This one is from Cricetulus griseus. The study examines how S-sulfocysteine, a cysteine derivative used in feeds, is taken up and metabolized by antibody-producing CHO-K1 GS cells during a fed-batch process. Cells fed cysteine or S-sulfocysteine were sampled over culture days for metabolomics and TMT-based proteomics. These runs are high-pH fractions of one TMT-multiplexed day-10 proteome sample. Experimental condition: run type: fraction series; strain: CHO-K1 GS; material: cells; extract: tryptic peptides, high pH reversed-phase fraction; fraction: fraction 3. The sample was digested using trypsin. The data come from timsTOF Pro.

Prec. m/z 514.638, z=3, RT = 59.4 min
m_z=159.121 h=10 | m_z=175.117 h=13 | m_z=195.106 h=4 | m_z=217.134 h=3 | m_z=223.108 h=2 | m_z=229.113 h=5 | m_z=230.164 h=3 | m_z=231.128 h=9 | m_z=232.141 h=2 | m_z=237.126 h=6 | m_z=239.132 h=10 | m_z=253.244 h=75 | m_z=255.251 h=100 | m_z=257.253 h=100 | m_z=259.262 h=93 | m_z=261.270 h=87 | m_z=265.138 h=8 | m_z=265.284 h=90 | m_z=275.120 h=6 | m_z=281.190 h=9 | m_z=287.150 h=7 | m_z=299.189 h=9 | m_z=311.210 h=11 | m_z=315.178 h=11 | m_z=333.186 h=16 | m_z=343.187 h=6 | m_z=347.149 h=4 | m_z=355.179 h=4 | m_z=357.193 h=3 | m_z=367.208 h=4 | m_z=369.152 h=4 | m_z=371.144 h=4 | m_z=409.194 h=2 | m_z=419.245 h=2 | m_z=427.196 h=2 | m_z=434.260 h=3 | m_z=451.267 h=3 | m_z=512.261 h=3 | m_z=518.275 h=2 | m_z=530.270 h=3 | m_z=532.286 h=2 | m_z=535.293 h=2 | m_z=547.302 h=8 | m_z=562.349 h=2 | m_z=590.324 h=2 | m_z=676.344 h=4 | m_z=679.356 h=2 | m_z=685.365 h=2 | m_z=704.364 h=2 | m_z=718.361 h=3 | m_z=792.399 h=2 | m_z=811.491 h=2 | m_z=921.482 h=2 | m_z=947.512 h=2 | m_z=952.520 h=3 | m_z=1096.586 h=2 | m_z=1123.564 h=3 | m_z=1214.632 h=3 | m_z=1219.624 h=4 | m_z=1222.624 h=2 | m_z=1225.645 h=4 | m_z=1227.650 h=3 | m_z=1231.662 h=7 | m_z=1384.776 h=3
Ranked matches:
* (tmtpro)-EK(tmtpro)EQMLR - 0.90
Theoretical neutral mass: 1540.8892 Da
Matched intensity: 4%
Bond coverage: 5 of 6
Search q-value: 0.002
Precursor neutral mass: 1540.892 Da
Annotation: 175.117 [y1] | 419.245 [y3] | 434.260 [b1] | 530.270 [y4-NH3] | 547.302 [y4] | 676.344 [y5]